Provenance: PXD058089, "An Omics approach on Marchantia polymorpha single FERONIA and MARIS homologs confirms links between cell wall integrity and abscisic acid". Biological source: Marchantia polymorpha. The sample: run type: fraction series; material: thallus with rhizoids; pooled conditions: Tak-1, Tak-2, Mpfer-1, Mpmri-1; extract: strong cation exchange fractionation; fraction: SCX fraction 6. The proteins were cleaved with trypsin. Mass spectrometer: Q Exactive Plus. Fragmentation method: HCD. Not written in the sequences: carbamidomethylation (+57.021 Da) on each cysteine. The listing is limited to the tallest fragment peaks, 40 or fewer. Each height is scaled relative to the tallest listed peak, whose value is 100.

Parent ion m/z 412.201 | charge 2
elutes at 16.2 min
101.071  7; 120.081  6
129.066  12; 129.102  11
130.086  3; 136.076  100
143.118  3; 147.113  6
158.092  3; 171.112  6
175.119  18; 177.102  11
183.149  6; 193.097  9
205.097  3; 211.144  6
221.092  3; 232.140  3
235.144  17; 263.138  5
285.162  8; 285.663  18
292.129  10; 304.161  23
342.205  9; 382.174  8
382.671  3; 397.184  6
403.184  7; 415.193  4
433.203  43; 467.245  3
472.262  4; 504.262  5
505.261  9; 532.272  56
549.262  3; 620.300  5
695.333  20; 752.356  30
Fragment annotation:
101.07  a_2
129.07  b_2
136.08  immonium Y
158.09  y_1-NH3
175.12  y_1
193.10  int(GY-CO)
221.09  int(GY)
235.14  int(YV-CO)
263.14  int(YV)
292.13  b_3
304.16  y_2
415.19  y_3-H2O
433.20  y_3
532.27  y_4
695.33  y_5
752.36  y_6
ID: AGYVEER [0.99]
Modifications: none
Elemental formula: C35H54N10O13
Calculated monoisotopic mass: 822.3872 Da
Intensity explained: 70%
Neutral mass: 822.387 Da
Order taken from the database: none